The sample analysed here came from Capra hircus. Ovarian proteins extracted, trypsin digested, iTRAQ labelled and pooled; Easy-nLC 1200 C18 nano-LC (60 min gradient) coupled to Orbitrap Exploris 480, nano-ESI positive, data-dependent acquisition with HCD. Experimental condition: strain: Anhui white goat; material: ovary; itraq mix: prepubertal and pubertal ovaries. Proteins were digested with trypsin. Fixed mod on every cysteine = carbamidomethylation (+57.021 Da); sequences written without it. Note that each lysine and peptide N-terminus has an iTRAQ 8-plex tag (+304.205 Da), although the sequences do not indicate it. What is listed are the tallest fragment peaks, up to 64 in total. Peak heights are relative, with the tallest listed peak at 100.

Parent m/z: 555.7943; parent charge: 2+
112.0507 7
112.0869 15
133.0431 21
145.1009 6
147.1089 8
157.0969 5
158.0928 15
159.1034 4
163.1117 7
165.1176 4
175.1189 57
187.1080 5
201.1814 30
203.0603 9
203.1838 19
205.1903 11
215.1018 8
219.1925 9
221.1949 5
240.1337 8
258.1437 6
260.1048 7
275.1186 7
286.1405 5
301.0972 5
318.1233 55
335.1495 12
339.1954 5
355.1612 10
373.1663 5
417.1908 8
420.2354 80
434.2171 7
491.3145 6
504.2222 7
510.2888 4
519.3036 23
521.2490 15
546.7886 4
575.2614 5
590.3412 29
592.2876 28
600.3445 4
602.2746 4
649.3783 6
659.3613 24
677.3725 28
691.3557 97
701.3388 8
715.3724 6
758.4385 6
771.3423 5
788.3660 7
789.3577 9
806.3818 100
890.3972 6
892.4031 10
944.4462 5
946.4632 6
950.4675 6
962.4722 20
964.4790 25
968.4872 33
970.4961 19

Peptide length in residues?
Length: 7 residues.

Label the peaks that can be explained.
175.12 y1 +R, 335.15 y2 +C, 434.22 y3 +V, 521.25 y4 +S, 592.29 y5 +A, 691.36 y6 +V, 420.24 b1 +D, 519.30 b2 +V, 590.34 b3 +A, 677.37 b4 +S, 158.09 y1-NH3, 318.12 y2-NH3, 417.19 y3-NH3, 504.22 y4-NH3, 575.26 y5-NH3, 659.36 b4-H2O, 758.44 b5-H2O, 491.31 a2, 649.38 a4, 546.79 parent-H2O²⁺, 187.11 SV internal, 240.13 VAS-H2O internal, 258.14 VAS internal, 260.10 VC internal, 112.09 imm. R-NH3, 133.04 imm. C(cam)

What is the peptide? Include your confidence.
DVASVCR, confident, 99%

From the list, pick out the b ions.
b1, b2, b3 and b4.